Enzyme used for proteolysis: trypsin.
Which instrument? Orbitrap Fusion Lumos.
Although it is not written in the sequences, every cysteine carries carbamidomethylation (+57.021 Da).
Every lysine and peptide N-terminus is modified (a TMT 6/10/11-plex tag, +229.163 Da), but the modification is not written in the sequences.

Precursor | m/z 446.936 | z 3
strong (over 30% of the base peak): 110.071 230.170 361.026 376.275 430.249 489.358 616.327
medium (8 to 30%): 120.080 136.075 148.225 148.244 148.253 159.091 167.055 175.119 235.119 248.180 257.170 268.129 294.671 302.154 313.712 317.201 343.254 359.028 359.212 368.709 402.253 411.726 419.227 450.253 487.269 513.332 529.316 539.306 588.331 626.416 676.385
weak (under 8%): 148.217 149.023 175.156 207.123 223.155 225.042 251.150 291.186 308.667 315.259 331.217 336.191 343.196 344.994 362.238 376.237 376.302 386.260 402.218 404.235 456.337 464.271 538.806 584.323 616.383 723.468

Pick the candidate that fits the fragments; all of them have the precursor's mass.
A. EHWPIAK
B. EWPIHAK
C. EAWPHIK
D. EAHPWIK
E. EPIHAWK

EAWPHIK, labeled C. Number of matched b and y ions: 2 for A, 2 for B, 9 for C, 4 for D and 3 for E.

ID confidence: very high, 99%
Explained peaks: [(110.071, "imm(H)"), (159.091, "imm(W)"), (207.123, "PH-CO internal"), (223.155, "HI-CO internal"), (230.170, "whole tag"), (235.119, "PH internal"), (251.150, "HI internal"), (313.712, "y3(2+)"), (331.217, "a1"), (359.212, "b1"), (362.238, "y4(2+)"), (376.275, "y1"), (402.253, "a2"), (430.249, "b2"), (489.358, "y2"), (588.331, "a3"), (616.327, "b3"), (626.416, "y3"), (723.468, "y4")]